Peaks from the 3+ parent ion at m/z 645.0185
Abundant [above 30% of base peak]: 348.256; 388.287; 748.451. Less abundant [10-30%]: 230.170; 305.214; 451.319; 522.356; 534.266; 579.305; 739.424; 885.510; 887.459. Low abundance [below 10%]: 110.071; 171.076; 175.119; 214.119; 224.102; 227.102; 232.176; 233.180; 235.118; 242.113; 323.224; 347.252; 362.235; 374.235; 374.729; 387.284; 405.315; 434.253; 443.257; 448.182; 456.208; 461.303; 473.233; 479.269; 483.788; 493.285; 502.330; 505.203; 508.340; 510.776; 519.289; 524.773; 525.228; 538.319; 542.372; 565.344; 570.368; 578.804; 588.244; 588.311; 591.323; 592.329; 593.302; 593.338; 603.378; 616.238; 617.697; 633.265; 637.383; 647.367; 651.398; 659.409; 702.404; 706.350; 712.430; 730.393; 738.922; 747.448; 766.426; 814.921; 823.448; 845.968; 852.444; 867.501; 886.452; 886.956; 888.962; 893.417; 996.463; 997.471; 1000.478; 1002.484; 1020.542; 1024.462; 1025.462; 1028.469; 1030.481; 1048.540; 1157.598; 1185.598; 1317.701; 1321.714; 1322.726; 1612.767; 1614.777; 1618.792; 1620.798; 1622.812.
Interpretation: (tmtpro)-C(triox)C(cam)K(tmtpro)HPEAK(tmtpro), probability 90%
Elemental formula: C63[13C]21H140N16[15N]6O24S2
Monoisotopic mass: 1932.0379 Da
Share of listed intensity explained: 41%
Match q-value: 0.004
Organism: Homo sapiens
Residues whose order the peaks leave open: none
Ion assignments: imm(H) at 110.071; tag ion at 305.214; y4^2+ at 374.729; y5-H2O^2+ at 434.253; y5^2+ at 443.257; y1 at 451.319; b1 at 456.208; y7^3+ at 493.285; y2 at 522.356; b3^2+ at 524.773; a2 at 588.244; b4^2+ at 593.302; b2 at 616.238; y3 at 651.398; y6^2+ at 659.409; b6^2+ at 706.350; int. C(cam)K(tmtpro)H at 730.393; y7^2+ at 739.424; y4 at 748.451; y5-H2O at 867.501; y5 at 885.510; a3 at 1020.542; b3 at 1048.540; a4 at 1157.598; b4 at 1185.598

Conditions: The specimen is from Homo sapiens. Digestion enzyme: trypsin. Note that the data were acquired on Orbitrap Exploris 480 with HCD fragmentation.